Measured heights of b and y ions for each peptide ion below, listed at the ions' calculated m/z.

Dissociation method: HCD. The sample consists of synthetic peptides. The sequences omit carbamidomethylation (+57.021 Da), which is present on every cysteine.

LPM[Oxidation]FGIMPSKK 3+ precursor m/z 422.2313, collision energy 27
147.113 73 y1
211.144 131 b2
230.150 156 y4++
275.208 60 y2
295.670 35 y5++
358.180 6 b3
362.240 86 y3
454.257 8 y8++
459.293 999 y4
505.248 15 b4
527.775 93 y9++
562.269 225 b5
576.301 343 y10++
590.333 79 y5
675.353 234 b6
760.439 18 y7
806.394 10 b7
907.507 24 y8
1054.542 21 y9

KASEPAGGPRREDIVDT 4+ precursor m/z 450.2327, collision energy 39
120.066 999 y1
200.139 194 b2
235.092 194 y2
257.137 22 b5++
287.171 146 b3
335.177 27 y8+++
398.203 200 b9++
416.214 725 b4
451.229 357 b13+++
476.254 18 b10++
488.923 20 b14+++
513.267 42 b5
554.305 23 b11++
557.276 219 y16+++
584.304 114 b6
607.810 302 y11++
641.325 86 b7
643.328 133 y12++
676.339 25 b13++
691.855 87 y13++

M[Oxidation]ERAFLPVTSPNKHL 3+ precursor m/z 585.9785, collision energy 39
132.102 46 y1
217.097 15 b3++
252.615 25 b4++
269.161 473 y2
277.085 16 b2
304.679 72 y5++
326.150 65 b5++
348.195 27 y6++
382.692 58 b6++
397.256 91 y3
398.719 12 y7++
431.218 75 b7++
433.186 46 b3
496.780 16 y9++
504.223 140 b4
511.299 47 y4
608.352 261 y5
651.292 645 b5
695.383 106 y6
764.376 999 b6
796.431 189 y7
895.500 47 y8
960.497 50 b8
992.552 58 y9

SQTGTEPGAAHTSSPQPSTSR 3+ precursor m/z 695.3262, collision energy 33
175.119 44 y1
216.098 655 b2
274.145 28 y5++
317.146 121 b3
363.199 21 y3
386.701 51 y7++
450.231 30 y4
475.215 19 b5
547.283 352 y5
592.786 99 y11++
628.305 27 y12++
663.823 35 y13++
675.342 47 y6
692.334 39 y14++
740.861 999 y15++
772.395 374 y7
805.382 92 y16++
855.906 89 y17++
859.427 228 y8
884.416 352 y18++
934.940 601 y19++
946.459 202 y9
1047.506 228 y10
1184.565 129 y11
1255.603 58 y12
1480.714 66 y15

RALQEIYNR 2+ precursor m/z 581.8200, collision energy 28
175.119 773 y1
228.146 56 b2
289.162 41 y2
299.669 37 b5++
341.230 74 b3
356.211 38 b6++
452.225 94 y3
469.288 155 b4
565.309 804 y4
598.331 999 b5
694.352 182 y5
711.415 732 b6
822.410 157 y6
874.478 354 b7
935.495 224 y7
988.521 546 b8
1006.532 656 y8

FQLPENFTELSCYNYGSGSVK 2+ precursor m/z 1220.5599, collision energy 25
147.113 26 y1
246.181 16 y2
276.134 518 b2
333.213 14 y3
389.218 197 b3
390.235 37 y4
477.267 33 y5
486.271 13 b4
534.288 135 y6
615.314 20 b5
697.352 64 y7
729.357 35 b6
811.394 92 y8
876.425 67 b7
913.407 13 y16++
974.458 81 y9
977.473 32 b8
1026.454 999 y18++
1082.996 457 y19++
1106.515 54 b9
1134.488 124 y10
1147.026 11 y20++
1219.599 56 b10
1221.521 337 y11
1306.631 20 b11
1334.604 158 y12
1463.647 127 y13
1564.695 155 y14
1629.725 6 b13
1711.763 71 y15
1743.768 11 b14
1825.806 50 y16
1906.832 14 b15
1954.849 17 y17

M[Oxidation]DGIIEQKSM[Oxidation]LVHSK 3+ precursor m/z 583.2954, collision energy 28
147.113 66 y1
234.145 99 y2
263.070 305 b2
320.091 183 b3
371.204 104 y3
409.215 38 y7++
433.175 154 b4
470.272 27 y4
473.263 61 y8++
537.292 154 y9++
601.814 328 y10++
658.356 999 y11++
689.341 16 b12++
714.898 133 y12++
730.392 36 y6
743.408 513 y13++
800.922 242 y14++
803.360 18 b7
817.424 113 y7
945.519 62 y8

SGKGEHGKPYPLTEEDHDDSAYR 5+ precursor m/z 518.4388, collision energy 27
145.061 7 b2
175.119 22 y1
298.643 32 b6++
327.154 7 b7++
338.182 32 y2
347.842 37 b10+++
380.193 467 b11+++
391.201 20 b8++
409.219 180 y3
417.888 373 b12+++
432.186 44 y7++
439.728 13 b9++
446.513 73 y11+++
451.570 73 b13+++
459.220 15 b5
489.699 77 y8++
494.584 8 b14+++
496.251 103 y4
516.558 115 y13+++
521.259 268 b10++
554.221 140 y9++
569.786 38 b11++
596.279 24 b6
611.278 56 y5
618.742 237 y10++
626.328 96 b12++
669.266 999 y11++
676.852 15 b13++
725.808 149 y12++
726.305 169 y6
727.322 38 b20+++
774.334 59 y13++
863.364 27 y7
978.391 15 y8
1107.434 18 y9

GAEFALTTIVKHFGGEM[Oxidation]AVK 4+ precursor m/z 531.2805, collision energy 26
129.066 698 b2
147.113 60 y1
246.181 26 y2
258.108 250 b3
405.177 40 b4
406.882 5 y11+++
427.707 77 y8++
444.576 24 y12+++
464.254 23 y4
472.594 12 b13+++
476.214 41 b5
478.259 84 y13+++
491.601 5 b14+++
496.237 101 y9++
511.941 337 y14+++
549.636 421 y15+++
560.284 84 y10++
573.315 699 y16+++
589.298 24 b6
593.296 14 y5
609.819 253 y11++
622.338 999 y17+++
634.854 18 b12++
650.318 34 y6
659.336 969 b19+++
665.352 500 y18+++
666.361 417 y12++
707.339 140 y7
716.884 422 y13++
736.898 17 b14++
767.408 680 y14++
823.950 300 y15++
854.408 70 y8
859.469 279 y16++
933.003 6 y17++
991.467 53 y9
1119.562 15 y10
1218.630 5 y11

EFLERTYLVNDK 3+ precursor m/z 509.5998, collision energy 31
147.113 431 y1
238.129 41 y4++
262.140 246 y2
277.118 72 b2
294.671 31 y5++
376.183 519 y3
475.251 545 y4
504.777 469 y8++
569.299 999 y9++
588.335 540 y5
625.841 968 y10++
633.330 71 b10++
699.375 110 y11++
751.398 91 y6
852.446 35 y7

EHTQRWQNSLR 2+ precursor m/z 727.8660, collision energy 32
175.119 497 y1
267.109 425 b2
288.203 50 y2
368.156 77 b3
375.235 50 y3
489.278 41 y4
544.291 42 y8++
584.268 63 b9++
594.815 49 y9++
617.337 88 y5
640.810 36 b10++
652.316 72 b5
663.345 999 y10++
803.416 213 y6
966.454 37 b7
1080.497 47 b8
1167.529 54 b9
1188.623 24 y9
1280.613 138 b10

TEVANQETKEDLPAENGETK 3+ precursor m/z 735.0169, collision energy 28
147.113 25 y1
231.098 716 b2
248.160 90 y2
330.166 203 b3
377.203 6 y3
401.203 53 b4
423.204 739 y8++
434.225 34 y4
479.746 36 y9++
501.249 8 b9++
515.246 29 b5
548.267 71 y5
565.770 28 b10++
623.283 210 b11++
643.305 36 b6
665.828 62 y12++
677.310 85 y6
679.825 22 b12++
716.352 49 y13++
748.347 143 y7
772.347 42 b7
780.873 43 y14++
828.392 44 b15++
844.902 42 y15++
845.400 999 y8
873.395 23 b8
901.924 175 y16++
937.442 374 y17++
958.484 88 y9
986.977 486 y18++
1001.490 17 b9
1051.498 33 y19++
1073.511 42 y10
1130.532 10 b10
1202.554 40 y11
1245.559 151 b11
1330.649 20 y12
1358.643 103 b12
1431.696 12 y13